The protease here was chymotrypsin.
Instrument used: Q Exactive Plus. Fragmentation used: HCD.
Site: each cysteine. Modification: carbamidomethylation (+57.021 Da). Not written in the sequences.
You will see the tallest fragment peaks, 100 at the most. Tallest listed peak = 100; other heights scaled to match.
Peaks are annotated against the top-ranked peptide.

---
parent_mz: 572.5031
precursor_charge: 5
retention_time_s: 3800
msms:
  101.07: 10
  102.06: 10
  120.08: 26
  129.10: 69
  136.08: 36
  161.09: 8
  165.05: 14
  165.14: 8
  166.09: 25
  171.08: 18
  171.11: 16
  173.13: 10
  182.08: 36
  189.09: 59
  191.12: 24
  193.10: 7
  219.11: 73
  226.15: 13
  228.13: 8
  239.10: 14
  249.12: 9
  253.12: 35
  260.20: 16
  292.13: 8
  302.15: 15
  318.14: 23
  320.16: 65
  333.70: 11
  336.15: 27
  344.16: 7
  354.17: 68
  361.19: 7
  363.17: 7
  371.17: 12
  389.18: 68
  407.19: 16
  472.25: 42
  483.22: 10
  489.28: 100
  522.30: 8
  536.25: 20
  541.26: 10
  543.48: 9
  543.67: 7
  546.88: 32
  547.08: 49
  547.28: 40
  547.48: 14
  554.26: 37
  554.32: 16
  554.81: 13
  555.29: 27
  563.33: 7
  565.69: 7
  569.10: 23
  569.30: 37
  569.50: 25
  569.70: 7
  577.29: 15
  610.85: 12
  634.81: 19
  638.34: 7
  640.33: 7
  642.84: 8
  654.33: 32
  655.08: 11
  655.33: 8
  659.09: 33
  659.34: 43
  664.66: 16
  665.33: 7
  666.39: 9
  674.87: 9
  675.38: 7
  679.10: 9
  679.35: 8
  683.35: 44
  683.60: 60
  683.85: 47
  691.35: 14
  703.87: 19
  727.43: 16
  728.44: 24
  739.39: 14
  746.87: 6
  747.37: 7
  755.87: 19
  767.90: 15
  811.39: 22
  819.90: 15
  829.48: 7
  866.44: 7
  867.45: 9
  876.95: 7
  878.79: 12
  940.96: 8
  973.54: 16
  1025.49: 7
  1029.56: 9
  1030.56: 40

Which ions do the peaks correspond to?
182.08 = y1 | 666.39 = y5 | 333.70 = y5++ | 1025.49 = y8 | 577.29 = y9++ | 634.81 = y10++ | 691.35 = y11++ | 755.87 = y12++ | 819.90 = y13++ | 940.96 = y15++ | 546.88 = y23^5 | 226.15 = b2 | 522.30 = b5 | 610.85 = b11++ | 746.87 = y12-H2O++ | 811.39 = y13-NH3++ | 867.45 = y14-H2O++ | 569.10 = p-NH3^5 | 101.07 = Imm-Q | 102.06 = Imm-E | 136.08 = Imm-Y | 547.08 = y23^5 13C | 547.28 = y23^5 13C2 | 547.48 = y23^5 13C3 | 569.30 = p-NH3^5 13C | 569.50 = p-NH3^5 13C2 | 569.70 = p-NH3^5 13C3 | 747.37 = y12-H2O++ 13C

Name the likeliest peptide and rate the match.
{"KPPAQKSIQEIQELDKDDESLRKY": "confident"}